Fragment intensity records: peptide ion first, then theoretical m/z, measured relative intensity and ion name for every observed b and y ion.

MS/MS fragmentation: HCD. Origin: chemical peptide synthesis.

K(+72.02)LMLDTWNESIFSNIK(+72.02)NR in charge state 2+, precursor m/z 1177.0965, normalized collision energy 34
```
175.119 : 100 = y(1)
314.207 : 100 = b(2)
445.248 : 85 = b(3)
803.437 : 36 = y(6)
950.505 : 59 = y(7)
1150.621 : 48 = y(9)
1279.664 : 34 = y(10)
1393.707 : 46 = y(11)
1680.834 : 27 = y(13)
1795.861 : 28 = y(14)
```

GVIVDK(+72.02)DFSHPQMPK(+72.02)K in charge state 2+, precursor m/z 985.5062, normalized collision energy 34
```
147.113 : 9 = y(1)
157.097 : 14 = b(2)
270.181 : 73 = b(3)
347.229 : 20 = y(2)
369.250 : 8 = b(4)
444.282 : 100 = y(3)
484.277 : 2 = b(5)
575.322 : 22 = y(4)
684.393 : 3 = b(6)
703.381 : 4 = y(5)
743.872 : 8 = y(11)++
799.420 : 6 = b(7)
800.433 : 91 = y(6)
850.919 : 7 = y(13)++
907.461 : 4 = y(14)++
937.492 : 8 = y(7)
1024.524 : 13 = y(8)
1170.579 : 19 = b(10)
1171.593 : 23 = y(9)
1286.620 : 14 = y(10)
1395.690 : 11 = b(12)
1486.736 : 10 = y(11)
1526.731 : 7 = b(13)
1601.763 : 23 = y(12)
1700.831 : 12 = y(13)
```

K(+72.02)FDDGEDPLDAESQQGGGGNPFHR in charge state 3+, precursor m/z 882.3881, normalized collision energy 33
```
175.119 : 44 = y(1)
312.178 : 25 = y(2)
348.192 : 30 = b(2)
421.207 : 10 = y(8)++
463.219 : 35 = b(3)
488.698 : 8 = b(8)++
556.299 : 62 = y(4)
578.246 : 18 = b(4)
721.332 : 10 = y(14)++
727.363 : 13 = y(6)
764.310 : 9 = b(6)
778.845 : 13 = y(15)++
784.385 : 17 = y(7)
841.406 : 31 = y(8)
879.337 : 59 = b(7)
883.914 : 64 = y(17)++
898.428 : 100 = y(9)
941.427 : 12 = y(18)++
1026.486 : 47 = y(10)
1034.459 : 11 = y(20)++
1149.486 : 13 = y(22)++
1154.545 : 27 = y(11)
1241.577 : 60 = y(12)
1370.620 : 19 = y(13)
1441.657 : 25 = y(14)
1766.820 : 8 = y(17)
```

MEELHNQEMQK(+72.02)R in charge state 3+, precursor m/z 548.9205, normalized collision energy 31
```
175.119 : 45 = y(1)
188.121 : 1 = y(2)++
252.150 : 5 = y(3)++
261.090 : 61 = b(2)
317.671 : 4 = y(4)++
320.642 : 2 = b(5)++
375.235 : 29 = y(2)
377.663 : 5 = b(6)++
390.133 : 13 = b(3)
441.692 : 8 = b(7)++
446.221 : 1 = y(6)++
503.294 : 56 = y(3)
506.214 : 5 = b(8)++
571.772 : 95 = y(8)++
628.314 : 38 = y(9)++
634.334 : 74 = y(4)
640.276 : 9 = b(5)
692.836 : 56 = y(10)++
754.319 : 7 = b(6)
757.357 : 100 = y(11)++
763.377 : 46 = y(5)
882.377 : 6 = b(7)
891.435 : 29 = y(6)
1005.478 : 68 = y(7)
1011.420 : 8 = b(8)
1142.537 : 12 = y(8)
1255.621 : 2 = y(9)
1270.519 : 1 = b(10)
```

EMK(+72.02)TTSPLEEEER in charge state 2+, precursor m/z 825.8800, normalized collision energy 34
```
175.119 : 27 = y(1)
261.090 : 3 = b(2)
304.162 : 11 = y(2)
433.204 : 10 = y(3)
451.217 : 5 = y(7)++
461.206 : 29 = b(3)
562.247 : 18 = y(4)
562.254 : 18 = b(4)
691.289 : 12 = y(5)
804.373 : 5 = y(6)
901.426 : 100 = y(7)
988.458 : 64 = y(8)
1089.506 : 80 = y(9)
1089.513 : 80 = b(9)
1190.554 : 97 = y(10)
1390.670 : 17 = y(11)
```

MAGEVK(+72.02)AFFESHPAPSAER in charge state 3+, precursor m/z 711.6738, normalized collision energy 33
```
175.119 : 57 = y(1)
203.085 : 20 = b(2)
260.106 : 17 = b(3)
389.149 : 11 = b(4)
559.283 : 19 = y(5)
614.291 : 8 = y(11)++
630.321 : 5 = y(6)
687.826 : 10 = y(12)++
688.333 : 9 = b(6)
723.344 : 30 = y(13)++
727.373 : 100 = y(7)
823.402 : 20 = y(14)++
864.432 : 19 = y(8)
872.936 : 6 = y(15)++
951.464 : 10 = y(9)
965.968 : 7 = y(17)++
1080.507 : 14 = y(10)
1227.575 : 10 = y(11)
1374.644 : 12 = y(12)
1445.681 : 13 = y(13)
```

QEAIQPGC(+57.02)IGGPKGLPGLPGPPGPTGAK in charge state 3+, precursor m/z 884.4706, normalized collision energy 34
```
147.113 : 32 = y(1)
218.150 : 20 = y(2)
258.108 : 34 = b(2)
275.171 : 39 = y(3)
314.177 : 46 = y(7)++
329.146 : 37 = b(3)
442.230 : 15 = b(4)
724.399 : 9 = y(8)
884.509 : 56 = y(20)++
1041.562 : 100 = y(23)++
1105.591 : 18 = y(24)++
1111.520 : 17 = b(11)
1162.133 : 17 = y(25)++
1197.652 : 6 = y(26)++
```

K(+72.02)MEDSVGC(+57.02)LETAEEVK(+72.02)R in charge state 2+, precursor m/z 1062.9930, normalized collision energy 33
```
175.119 : 100 = y(1)
332.164 : 41 = b(2)
375.235 : 28 = y(2)
461.206 : 52 = b(3)
474.303 : 39 = y(3)
904.473 : 33 = y(7)
1146.600 : 56 = y(9)
```

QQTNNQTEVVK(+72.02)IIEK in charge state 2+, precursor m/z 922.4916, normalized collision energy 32
```
147.113 : 58 = y(1)
257.124 : 27 = b(2)
276.155 : 100 = y(2)
358.172 : 11 = b(3)
389.239 : 47 = y(3)
502.324 : 44 = y(4)
586.258 : 10 = b(5)
702.440 : 47 = y(5)
728.376 : 6 = b(12)++
794.433 : 10 = y(13)++
801.508 : 21 = y(6)
858.462 : 21 = y(14)++
900.576 : 18 = y(7)
1029.619 : 28 = y(8)
1130.667 : 35 = y(9)
1258.725 : 12 = y(10)
1342.660 : 6 = b(11)
1372.768 : 19 = y(11)
1587.859 : 9 = y(13)
```

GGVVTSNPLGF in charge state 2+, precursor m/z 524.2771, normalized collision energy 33
```
115.050 : 2 = b(2)
166.086 : 92 = y(1)
214.119 : 100 = b(3)
223.108 : 75 = y(2)
313.187 : 18 = b(4)
336.192 : 7 = y(3)
414.235 : 11 = b(5)
433.245 : 95 = y(4)
501.267 : 6 = b(6)
547.287 : 11 = y(5)
615.310 : 18 = b(7)
634.320 : 2 = y(6)
712.362 : 4 = b(8)
825.446 : 4 = b(9)
834.436 : 2 = y(8)
882.468 : 2 = b(10)
```

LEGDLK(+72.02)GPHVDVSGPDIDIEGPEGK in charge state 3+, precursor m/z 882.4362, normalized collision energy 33
```
147.113 : 9 = y(1)
204.134 : 28 = y(2)
243.134 : 71 = b(2)
300.155 : 9 = b(3)
415.182 : 22 = b(4)
430.230 : 33 = y(4)
487.251 : 100 = y(5)
528.266 : 6 = b(5)
585.288 : 14 = y(11)++
616.294 : 56 = y(6)
617.309 : 14 = b(11)++
729.378 : 41 = y(7)
844.405 : 50 = y(8)
930.952 : 8 = y(18)++
957.489 : 45 = y(9)
959.463 : 19 = y(19)++
1019.516 : 7 = b(9)
1059.521 : 24 = y(20)++
1116.063 : 15 = y(21)++
1169.568 : 25 = y(11)
1173.577 : 7 = y(22)++
1202.087 : 54 = y(23)++
1226.590 : 34 = y(12)
1233.611 : 10 = b(11)
1266.609 : 11 = y(24)++
1313.622 : 29 = y(13)
1332.679 : 11 = b(12)
1412.690 : 10 = y(14)
1476.733 : 7 = b(14)
1527.717 : 26 = y(15)
1626.786 : 9 = y(16)
1916.924 : 8 = b(18)
1917.919 : 13 = y(19)
```